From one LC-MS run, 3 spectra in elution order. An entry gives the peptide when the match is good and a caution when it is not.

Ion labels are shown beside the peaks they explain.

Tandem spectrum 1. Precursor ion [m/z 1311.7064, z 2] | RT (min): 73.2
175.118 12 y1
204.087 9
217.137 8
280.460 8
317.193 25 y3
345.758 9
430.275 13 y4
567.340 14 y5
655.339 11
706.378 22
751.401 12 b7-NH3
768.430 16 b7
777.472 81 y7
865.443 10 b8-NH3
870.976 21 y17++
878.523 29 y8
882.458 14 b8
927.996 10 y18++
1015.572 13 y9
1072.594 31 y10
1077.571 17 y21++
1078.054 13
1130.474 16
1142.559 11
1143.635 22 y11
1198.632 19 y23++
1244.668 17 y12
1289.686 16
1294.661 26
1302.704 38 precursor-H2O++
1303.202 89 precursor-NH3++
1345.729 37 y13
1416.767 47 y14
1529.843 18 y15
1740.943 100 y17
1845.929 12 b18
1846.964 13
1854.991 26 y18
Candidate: LLLENNANPNLATTAGHTPLHIAAR
Estimated probability: 99%
Other contenders: none
Calculated monoisotopic mass: 2621.4038 Da; Observed mass: 2621.398 Da

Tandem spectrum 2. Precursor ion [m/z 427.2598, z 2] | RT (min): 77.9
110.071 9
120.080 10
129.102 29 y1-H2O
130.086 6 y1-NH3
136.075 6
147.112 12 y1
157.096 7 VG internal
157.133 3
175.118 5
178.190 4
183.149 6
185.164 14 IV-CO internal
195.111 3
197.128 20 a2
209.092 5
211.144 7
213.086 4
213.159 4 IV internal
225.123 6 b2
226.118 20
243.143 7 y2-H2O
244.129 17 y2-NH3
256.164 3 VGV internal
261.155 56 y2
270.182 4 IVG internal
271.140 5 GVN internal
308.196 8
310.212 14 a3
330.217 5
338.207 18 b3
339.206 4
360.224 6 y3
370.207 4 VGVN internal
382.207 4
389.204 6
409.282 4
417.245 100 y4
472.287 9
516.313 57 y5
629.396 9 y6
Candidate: (-17.03)-QLIVGVNK
Estimated probability: 98%
Other contenders: none
Calculated monoisotopic mass: 852.5069 Da; Observed mass: 852.505 Da

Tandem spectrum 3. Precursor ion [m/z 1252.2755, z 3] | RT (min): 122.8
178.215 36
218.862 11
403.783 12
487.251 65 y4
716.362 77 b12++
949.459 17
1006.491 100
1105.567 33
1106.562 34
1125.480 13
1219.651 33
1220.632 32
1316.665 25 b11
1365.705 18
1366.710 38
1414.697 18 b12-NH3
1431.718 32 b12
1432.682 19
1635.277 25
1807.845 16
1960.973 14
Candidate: RYC(+57.02)VRPNSGIIDPGSTVTVSVMLQPFDYDPNEK
Estimated probability: 60%
Other contenders: another sequence or form (confidence 40%)
Observed mass: 3753.805 Da

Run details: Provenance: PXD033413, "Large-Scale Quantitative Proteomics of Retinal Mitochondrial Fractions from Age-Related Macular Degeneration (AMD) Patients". Origin (species): Homo sapiens. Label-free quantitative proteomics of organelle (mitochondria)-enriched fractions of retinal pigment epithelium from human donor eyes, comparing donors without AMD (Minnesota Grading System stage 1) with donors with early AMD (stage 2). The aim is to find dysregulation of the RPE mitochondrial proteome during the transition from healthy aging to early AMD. Sample details: material: retinal pigment epithelium, organelle-enriched fraction; clinical group: no AMD (Minnesota Grading System stage 1). The protein sample was treated with trypsin for digestion. Which instrument? Orbitrap Fusion Lumos.